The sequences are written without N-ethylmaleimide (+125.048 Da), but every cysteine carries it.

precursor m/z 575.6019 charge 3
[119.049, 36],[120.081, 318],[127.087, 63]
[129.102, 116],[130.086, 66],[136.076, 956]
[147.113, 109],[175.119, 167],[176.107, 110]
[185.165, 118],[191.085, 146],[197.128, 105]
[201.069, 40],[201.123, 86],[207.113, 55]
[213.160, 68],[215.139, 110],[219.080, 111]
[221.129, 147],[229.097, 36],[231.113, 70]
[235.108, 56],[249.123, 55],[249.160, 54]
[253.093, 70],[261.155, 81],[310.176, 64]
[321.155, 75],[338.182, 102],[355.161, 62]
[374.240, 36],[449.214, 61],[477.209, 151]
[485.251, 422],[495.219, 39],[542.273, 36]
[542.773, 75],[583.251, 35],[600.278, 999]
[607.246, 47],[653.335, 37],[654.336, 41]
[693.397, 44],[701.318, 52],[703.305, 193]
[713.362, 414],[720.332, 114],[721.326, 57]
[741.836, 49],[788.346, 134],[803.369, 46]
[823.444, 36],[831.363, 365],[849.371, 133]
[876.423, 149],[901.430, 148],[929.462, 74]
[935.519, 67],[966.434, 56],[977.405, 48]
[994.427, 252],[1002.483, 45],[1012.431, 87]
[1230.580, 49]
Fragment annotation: 175.119 -> y1, 338.182 -> y2, 485.251 -> y3, 600.278 -> y4, 713.362 -> y5, 876.423 -> y6, 1230.580 -> y9, 741.836 -> y11++, 495.219 -> b4, 849.371 -> b7, 1012.431 -> b8, 321.155 -> y2-NH3, 583.251 -> y4-NH3, 477.209 -> b4-H2O, 703.305 -> b6-H2O, 831.363 -> b7-H2O, 994.427 -> b8-H2O, 215.139 -> a2, 253.093 -> int DH, 355.161 -> int PEQ, 120.081 -> Imm-F, 136.076 -> Imm-Y
Shortlist:
#1 ELDHPEQYLDFYR (prob. 99%)
Modifications: none
Calculated monoisotopic mass: 1723.7842 Da
Bond coverage: 8 of 12
From protein: LP02352p (Dmel\CG18596, Q9VD22)
Species: Drosophila melanogaster
Neutral mass: 1723.784 Da
Stretches of unproven order: E1-L2, D3-H4, P5-Q7

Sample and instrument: This one is from Drosophila melanogaster. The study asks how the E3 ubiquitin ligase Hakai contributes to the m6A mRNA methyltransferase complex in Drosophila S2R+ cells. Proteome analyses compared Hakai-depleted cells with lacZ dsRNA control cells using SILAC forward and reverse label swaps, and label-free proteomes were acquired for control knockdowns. The sample: strain: S2R+; material: cells; genotype: control knockdown (lacZ dsRNA). Digestion protease: trypsin. Note that the data were acquired on Q Exactive Plus with HCD fragmentation.